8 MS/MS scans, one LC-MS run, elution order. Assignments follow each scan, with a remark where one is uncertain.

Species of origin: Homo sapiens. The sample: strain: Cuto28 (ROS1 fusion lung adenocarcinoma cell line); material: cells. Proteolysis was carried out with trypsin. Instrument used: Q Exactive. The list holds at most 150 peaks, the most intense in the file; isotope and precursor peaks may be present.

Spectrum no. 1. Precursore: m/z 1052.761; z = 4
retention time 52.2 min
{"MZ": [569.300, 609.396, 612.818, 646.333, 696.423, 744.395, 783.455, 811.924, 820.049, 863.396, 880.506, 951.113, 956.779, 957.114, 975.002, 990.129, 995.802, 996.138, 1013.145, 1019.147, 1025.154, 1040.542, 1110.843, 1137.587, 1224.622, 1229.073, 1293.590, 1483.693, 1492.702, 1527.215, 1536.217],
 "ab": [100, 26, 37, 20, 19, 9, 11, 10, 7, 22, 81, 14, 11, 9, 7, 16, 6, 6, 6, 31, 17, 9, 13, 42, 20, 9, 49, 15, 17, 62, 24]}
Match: [+304.2071]-YRPENTPEPVSTSVSHY[+79.9663]GAEPTTVSPC[+57.0215]PSSSAK[+304.2071] [85%] or other [15%]
PTMs: a TMTpro tag on the N-terminus, phosphorylation on Y17, carbamidomethylation on C27 and a TMTpro tag on K33; Elemental formula: C166[13C]14H282N43[15N]4O64PS; Backbone bonds with an ion: 12 of 32; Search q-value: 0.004; Protein: Tyrosine-protein kinase Yes (YES1, P07947); Taxon: Homo sapiens; Measured neutral mass: 4207.015 Da
Ion assignments: [(609.396, "y_3"), (696.423, "y_4"), (783.455, "y_5"), (880.506, "y_6"), (1040.542, "y_7"), (1137.587, "y_8"), (569.300, "y_8^2+"), (1224.622, "y_9"), (612.818, "y_9^2+"), (811.924, "y_13^2+"), (646.333, "b_8^2+"), (744.395, "b_10^2+"), (975.002, "b_15^2+"), (1229.073, "b_19^2+"), (1293.590, "b_20^2+"), (1492.702, "b_24^2+"), (1536.217, "b_25^2+"), (1483.693, "b_24-H2O^2+"), (1527.215, "b_25-H2O^2+")]

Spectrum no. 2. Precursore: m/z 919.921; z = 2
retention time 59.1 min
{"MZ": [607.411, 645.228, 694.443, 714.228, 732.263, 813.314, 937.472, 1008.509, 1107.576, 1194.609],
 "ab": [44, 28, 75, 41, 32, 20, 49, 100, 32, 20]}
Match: [+42.0106]-GDMANNSVAY[+79.9663]SGVK[+304.2071] [90%]
PTMs: acetylation on the N-terminus, phosphorylation on Y10 and a TMTpro tag on K14; Elemental formula: C68[13C]7H121N18[15N]2O29PS; Backbone bonds with an ion: 6 of 13; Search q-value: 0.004; Protein: Plasma membrane calcium-transporting ATPase 1 (ATP2B1, P20020); Taxon: Homo sapiens; Measured neutral mass: 1837.827 Da
Ion assignments: [(607.411, "y_3"), (694.443, "y_4"), (937.472, "y_5"), (1008.509, "y_6"), (1107.576, "y_7"), (1194.609, "y_8"), (645.228, "b_6"), (732.263, "b_7"), (813.314, "b_8-H2O")]

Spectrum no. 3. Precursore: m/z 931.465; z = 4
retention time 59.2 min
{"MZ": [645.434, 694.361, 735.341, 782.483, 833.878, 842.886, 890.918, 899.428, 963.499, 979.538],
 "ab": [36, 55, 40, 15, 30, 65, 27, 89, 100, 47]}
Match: [+304.2071]-NLLHADSNGY[+79.9663]TNLPDVVQPSHSPTENSK[+304.2071] [85%] or other [15%]
PTMs: a TMTpro tag on the N-terminus, phosphorylation on Y10 and a TMTpro tag on K28; Elemental formula: C145[13C]14H251N40[15N]4O56P; Backbone bonds with an ion: 6 of 27; Protein: Misshapen-like kinase 1 (MINK1, Q8N4C8); Taxon: Homo sapiens; Measured neutral mass: 3721.831 Da
Ion assignments: [(979.538, "y_6"), (694.361, "y_10^2+"), (963.499, "y_15^2+"), (782.483, "b_4"), (735.341, "b_10^2+"), (842.886, "b_12^2+"), (899.428, "b_13^2+"), (833.878, "b_12-H2O^2+"), (890.918, "b_13-NH3^2+")]

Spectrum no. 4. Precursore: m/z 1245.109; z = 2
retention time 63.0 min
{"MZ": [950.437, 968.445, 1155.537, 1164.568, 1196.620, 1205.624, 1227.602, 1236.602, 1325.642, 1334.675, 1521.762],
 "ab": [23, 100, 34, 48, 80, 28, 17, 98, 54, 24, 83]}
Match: [+304.2071]-SDSASSEPVGIY[+79.9663]QGFEK[+304.2071] [60%] or other [40%]
Measured neutral mass: 2488.203 Da
Ion assignments: [(1155.537, "y_6"), (1325.642, "y_8"), (1521.762, "y_10"), (968.445, "b_7"), (1164.568, "b_9"), (1334.675, "b_11"), (950.437, "b_7-H2O"), (1236.602, "precursor-NH3^2+")]

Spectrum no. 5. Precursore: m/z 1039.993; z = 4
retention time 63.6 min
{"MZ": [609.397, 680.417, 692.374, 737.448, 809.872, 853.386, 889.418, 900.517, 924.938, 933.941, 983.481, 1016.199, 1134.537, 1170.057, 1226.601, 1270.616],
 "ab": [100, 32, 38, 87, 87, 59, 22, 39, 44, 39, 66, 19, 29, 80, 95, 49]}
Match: [+304.2071]-HSYPLSSTSGNADSSAVSSQAISPY[+79.9663]AC[+57.0215]FYGASAK[+304.2071] [85%] or other [15%]
PTMs: a TMTpro tag on the N-terminus, phosphorylation on Y25, carbamidomethylation on C27 and a TMTpro tag on K34; Elemental formula: C165[13C]14H273N42[15N]4O63PS; Backbone bonds with an ion: 11 of 33; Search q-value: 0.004; Protein: Arf-GAP with Rho-GAP domain, ANK repeat and PH domain-containing protein 2 (ARAP2, Q8WZ64); Taxon: Homo sapiens; Measured neutral mass: 4155.943 Da
Ion assignments: [(609.397, "y_3"), (680.417, "y_4"), (737.448, "y_5"), (900.517, "y_6"), (809.872, "y_11^2+"), (853.386, "y_12^2+"), (692.374, "b_3"), (933.941, "b_16^2+"), (983.481, "b_17^2+"), (1134.537, "b_20^2+"), (1170.057, "b_21^2+"), (1226.601, "b_22^2+"), (889.418, "b_15-H2O^2+"), (924.938, "b_16-H2O^2+")]

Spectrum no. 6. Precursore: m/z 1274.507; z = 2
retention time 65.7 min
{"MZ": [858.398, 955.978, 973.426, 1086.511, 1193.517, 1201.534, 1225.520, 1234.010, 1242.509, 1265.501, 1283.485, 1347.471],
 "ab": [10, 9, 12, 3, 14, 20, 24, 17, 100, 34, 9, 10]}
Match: [+304.2071]-SMGYDDLDYGM[+15.9949]MSDY[+79.9663]GTAR [20%] or [+304.2071]-SMGYDDLDY[+79.9663]GM[+15.9949]MSDYGTAR [15%] or [+304.2071]-SMGYDDLDY[+79.9663]GMM[+15.9949]SDYGTAR [15%] or other [50%]
Measured neutral mass: 2546.999 Da
Ion assignments under the best match: [(1347.471, "y_11"), (858.398, "b_5"), (973.426, "b_6"), (1086.511, "b_7"), (1201.534, "b_8"), (1225.520, "precursor-H3PO4^2+"), (1242.509, "precursor-CH4SO^2+"), (1265.501, "precursor-H2O^2+")]

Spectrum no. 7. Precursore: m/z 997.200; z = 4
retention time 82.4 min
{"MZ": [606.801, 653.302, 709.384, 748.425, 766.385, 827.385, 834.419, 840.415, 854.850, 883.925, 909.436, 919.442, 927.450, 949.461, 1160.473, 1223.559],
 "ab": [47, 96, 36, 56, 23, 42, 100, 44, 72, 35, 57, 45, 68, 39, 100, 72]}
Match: [+304.2071]-TSSEMSWVDLNIPDTPEAPPC[+57.0215]Y[+79.9663]MDVIPEDHR [60%] or other [40%]
Measured neutral mass: 3984.771 Da
Ion assignments: [(653.302, "y_5"), (766.385, "y_6"), (854.850, "y_13^2+"), (840.415, "b_5"), (927.450, "b_6"), (909.436, "b_6-H2O")]

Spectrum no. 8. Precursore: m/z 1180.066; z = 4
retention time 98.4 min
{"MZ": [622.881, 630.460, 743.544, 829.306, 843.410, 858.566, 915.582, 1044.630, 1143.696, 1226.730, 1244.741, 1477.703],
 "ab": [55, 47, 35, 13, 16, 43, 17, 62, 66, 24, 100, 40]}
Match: [+304.2071]-VLLLDGEVTPY[+79.9663]ANTNNNAVDC[+57.0215]NQVQLPQSDSSLQSLETSV [25%] or [+304.2071]-VLLLDGEVTPYANT[+79.9663]NNNAVDC[+57.0215]NQVQLPQSDSSLQSLETSV [20%] or other [55%]
Measured neutral mass: 4716.235 Da
Ion assignments under the best match: [(1477.703, "y_14"), (630.460, "b_3"), (743.544, "b_4"), (858.566, "b_5"), (915.582, "b_6"), (1044.630, "b_7"), (1143.696, "b_8"), (1244.741, "b_9"), (1226.730, "b_9-H2O")]